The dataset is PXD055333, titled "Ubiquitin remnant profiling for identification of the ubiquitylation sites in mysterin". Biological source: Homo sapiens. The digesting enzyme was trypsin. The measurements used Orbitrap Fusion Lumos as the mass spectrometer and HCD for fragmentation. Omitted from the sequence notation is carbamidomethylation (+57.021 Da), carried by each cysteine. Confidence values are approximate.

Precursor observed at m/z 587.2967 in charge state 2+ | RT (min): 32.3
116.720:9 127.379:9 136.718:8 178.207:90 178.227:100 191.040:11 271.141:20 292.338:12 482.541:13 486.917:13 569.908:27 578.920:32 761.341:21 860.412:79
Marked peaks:
761.341 y6
860.412 y7 +V
Suggested sequence: AK[GG]VENEVDR (90%)
Molecular formula: C47H80N16O19
Error: +0.2 ppm
Share of listed intensity explained: 22%
Source protein: Tetraspanin-3 (TSPAN3, O60637)
Position in protein: 109-117
Observed mass: 1172.579 Da
Residues whose order the peaks leave open: A1-K2, E4-R9